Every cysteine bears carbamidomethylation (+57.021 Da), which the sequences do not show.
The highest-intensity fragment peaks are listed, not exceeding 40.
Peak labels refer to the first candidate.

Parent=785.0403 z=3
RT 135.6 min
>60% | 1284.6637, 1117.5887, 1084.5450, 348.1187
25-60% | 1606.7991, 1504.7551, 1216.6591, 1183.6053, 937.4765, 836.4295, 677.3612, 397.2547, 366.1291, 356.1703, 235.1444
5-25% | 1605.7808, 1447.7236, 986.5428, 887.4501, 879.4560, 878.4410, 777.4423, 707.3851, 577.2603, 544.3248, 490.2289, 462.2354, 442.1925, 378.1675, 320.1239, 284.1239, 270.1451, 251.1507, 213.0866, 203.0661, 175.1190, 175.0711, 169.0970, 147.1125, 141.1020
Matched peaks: 147.11 (y_1 +K), 397.25 (y_3 +HL), 544.32 (y_4 +F), 707.39 (y_5 +Y), 836.43 (y_6 +E), 937.48 (y_7 +T), 1084.55 (y_8 +F), 1183.61 (y_9 +V), 1284.66 (y_10 +T), 1447.72 (y_11 +Y), 1504.76 (y_12 +G), 1605.78 (y_13 +T), 887.45 (y_15++ +PA), 203.07 (b_2 +DS), 366.13 (b_3 +Y), 878.44 (y_15-H2O++), 348.12 (b_3-H2O), 175.07 (a_2), 141.10 (internal PA-CO), 169.10 (internal PA), 213.09 (internal DP), 251.15 (internal HL), 270.15 (internal PAT), 284.12 (internal DPA), 378.17 (internal YVD), 490.23 (internal PATGY)
Peptide: DSYVDPATGYTVFTEYFHLK (0.99)
Mods: none; Monoisotopic mass: 2352.0950 Da; Error: +1.7 ppm; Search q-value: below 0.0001; From protein: Uncharacterized protein (B9G79_12890, A0A1Z3NA94); Order not shown by the fragments: D1-S2, V4-D5, P6-A7, H18-L19

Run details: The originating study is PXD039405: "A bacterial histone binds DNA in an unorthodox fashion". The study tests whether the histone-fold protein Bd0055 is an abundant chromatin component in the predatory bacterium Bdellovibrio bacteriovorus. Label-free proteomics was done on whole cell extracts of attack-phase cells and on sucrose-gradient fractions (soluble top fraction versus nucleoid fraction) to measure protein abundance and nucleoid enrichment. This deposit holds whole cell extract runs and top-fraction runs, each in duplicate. Experimental condition: organism: Bdellovibrio bacteriovorus; material: cells; extract: whole cell extract; method: Q Exactive, HCD, 120 min gradient. Digestion: trypsin. Fragmentation: HCD.